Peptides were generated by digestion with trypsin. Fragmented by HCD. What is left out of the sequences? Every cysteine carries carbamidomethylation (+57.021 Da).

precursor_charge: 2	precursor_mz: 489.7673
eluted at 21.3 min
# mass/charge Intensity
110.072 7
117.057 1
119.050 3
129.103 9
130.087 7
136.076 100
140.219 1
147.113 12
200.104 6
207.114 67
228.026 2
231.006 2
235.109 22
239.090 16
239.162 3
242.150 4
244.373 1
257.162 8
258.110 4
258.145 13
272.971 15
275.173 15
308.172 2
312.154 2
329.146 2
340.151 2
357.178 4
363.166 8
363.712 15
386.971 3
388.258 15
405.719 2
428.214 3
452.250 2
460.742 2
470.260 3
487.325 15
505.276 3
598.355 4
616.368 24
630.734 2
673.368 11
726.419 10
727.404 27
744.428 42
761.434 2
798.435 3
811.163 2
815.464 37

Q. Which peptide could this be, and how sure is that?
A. YAQQ(deam)VLQK
Conf.: very strong, 99%

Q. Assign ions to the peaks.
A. 129.10 [y1-H2O], 130.09 [y1-NH3], 136.08 [Y immonium], 147.11 [y1], 200.10 [internal AQ], 207.11 [a2], 235.11 [b2], 242.15 [internal LQ], 257.16 [y2-H2O], 258.11 [internal QQ(deam)], 258.15 [y2-NH3], 275.17 [y2], 329.15 [internal AQQ(deam)], 357.18 [internal QQ(deam)V], 363.17 [b3], 388.26 [y3], 428.21 [internal AQQ(deam)V], 470.26 [internal QQ(deam)VL], 487.33 [y4], 616.37 [y5], 727.40 [y6-NH3], 744.43 [y6], 798.44 [y7-NH3], 815.46 [y7]

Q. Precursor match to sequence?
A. The error is +1.9 ppm, given a calculated m/z of 489.7664.

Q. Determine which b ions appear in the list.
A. b2 and b3.

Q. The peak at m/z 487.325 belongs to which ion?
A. m/z 487.325, ion y4, the last 4 residues (VLQK), charge 1+.

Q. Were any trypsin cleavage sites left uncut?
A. The peptide contains none.